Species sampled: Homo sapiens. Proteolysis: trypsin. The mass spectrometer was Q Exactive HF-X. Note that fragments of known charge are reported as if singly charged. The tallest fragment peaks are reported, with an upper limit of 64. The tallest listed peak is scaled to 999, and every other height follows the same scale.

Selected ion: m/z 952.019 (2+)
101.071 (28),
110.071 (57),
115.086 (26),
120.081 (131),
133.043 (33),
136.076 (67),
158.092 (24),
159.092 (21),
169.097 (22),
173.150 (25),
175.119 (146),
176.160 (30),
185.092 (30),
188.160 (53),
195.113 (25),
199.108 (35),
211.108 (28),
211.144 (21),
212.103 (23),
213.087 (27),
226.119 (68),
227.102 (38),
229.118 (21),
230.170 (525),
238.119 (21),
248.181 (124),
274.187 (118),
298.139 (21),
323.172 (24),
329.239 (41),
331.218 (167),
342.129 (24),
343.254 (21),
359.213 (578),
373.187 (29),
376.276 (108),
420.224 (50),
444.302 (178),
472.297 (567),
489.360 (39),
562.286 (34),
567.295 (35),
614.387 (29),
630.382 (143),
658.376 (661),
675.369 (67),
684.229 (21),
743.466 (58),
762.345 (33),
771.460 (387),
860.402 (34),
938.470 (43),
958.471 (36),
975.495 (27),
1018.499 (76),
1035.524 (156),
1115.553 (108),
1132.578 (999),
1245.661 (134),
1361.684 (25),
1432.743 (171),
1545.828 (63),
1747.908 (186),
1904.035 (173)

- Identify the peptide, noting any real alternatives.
  [TMT6plex]-EIWLPPPQFYEVR
Conf.: secure, 99%

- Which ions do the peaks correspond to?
  175.119 y1 +R, 274.187 y2 +V, 938.470 y7, 1035.524 y8 +P, 1132.578 y9 +P, 1245.661 y10 +L, 359.213 b1 +[TMT6plex]-E, 472.297 b2 +I, 658.376 b3 +W, 771.460 b4 +L, 158.092 y1-NH3, 1018.499 y8-NH3, 1115.553 y9-NH3, 331.218 a1, 444.302 a2, 630.382 a3, 743.466 a4, 195.113 internal PP, 211.108 internal EV-H2O, 211.144 internal LP, 226.119 internal PQ, 229.118 internal EV, 323.172 internal PPQ, 373.187 internal PQF, 420.224 internal PPPQ, 567.295 internal PPPQF, 762.345 internal PPQFYE, 101.071 imm(Q), 120.081 imm(F), 136.076 imm(Y), 159.092 imm(W), 230.170 tag ion

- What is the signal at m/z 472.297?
  It is b2 at m/z 472.297: the first 2 residues (EI), charge 1+.

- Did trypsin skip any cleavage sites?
  None present.

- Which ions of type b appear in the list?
  b1, b2, b3 and b4.

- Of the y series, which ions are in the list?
  y1, y2, y7, y8, y9 and y10.